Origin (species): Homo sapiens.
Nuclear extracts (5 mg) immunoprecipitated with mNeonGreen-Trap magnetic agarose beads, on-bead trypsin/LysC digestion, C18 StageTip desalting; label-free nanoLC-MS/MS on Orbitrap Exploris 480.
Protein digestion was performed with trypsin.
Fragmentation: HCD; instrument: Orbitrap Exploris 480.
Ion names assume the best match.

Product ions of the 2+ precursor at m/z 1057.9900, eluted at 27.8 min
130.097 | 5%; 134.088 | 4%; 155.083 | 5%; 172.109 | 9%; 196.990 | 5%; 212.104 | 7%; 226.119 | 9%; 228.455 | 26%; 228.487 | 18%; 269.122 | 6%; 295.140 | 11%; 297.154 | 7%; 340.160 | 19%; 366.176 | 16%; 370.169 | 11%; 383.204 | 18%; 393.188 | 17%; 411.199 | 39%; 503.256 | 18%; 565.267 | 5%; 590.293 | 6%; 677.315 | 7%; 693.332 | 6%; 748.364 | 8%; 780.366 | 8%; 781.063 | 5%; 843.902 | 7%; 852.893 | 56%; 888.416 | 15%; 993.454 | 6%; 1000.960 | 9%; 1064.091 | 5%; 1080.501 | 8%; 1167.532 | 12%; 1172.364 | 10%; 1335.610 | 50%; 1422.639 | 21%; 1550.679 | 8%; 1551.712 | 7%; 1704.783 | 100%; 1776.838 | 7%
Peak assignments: 503.26 [y5] | 590.29 [y6 +S] | 677.32 [y7 +S] | 748.36 [y8 +A] | 993.45 [y11 +SSA] | 1080.50 [y12 +S] | 1167.53 [y13 +S] | 1335.61 [y15 +PA] | 1422.64 [y16 +S] | 1550.68 [y18 +GA] | 1704.78 [y20 +PG] | 852.89 [y20++] | 888.42 [y21++ +A] | 1000.96 [y24++ +PGA] | 212.10 [b3 +GGP] | 269.12 [b4 +G] | 340.16 [b5 +A] | 411.20 [b6 +A] | 565.27 [b8 +PG] | 693.33 [b10 +GA] | 780.37 [b11 +S] | 843.90 [y20-H2O++] | 393.19 [b6-H2O] | 383.20 [a6] | 155.08 [int(GP)] | 226.12 [int(PGA)] | 297.15 [int(PGAA)] | 370.17 [int(PGGAS)]
Plausible peptides:
1. GGPGAAPGGASPASSSSAASSPSSGR	0.99
Chemical formula: C83H135N29O36; Error: +1.4 ppm; Cleavages seen: 15 of 25; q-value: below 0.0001; Protein match: Krueppel-like factor 16 (KLF16, Q9BXK1); Location: 89-114; Measured neutral mass: 2113.965 Da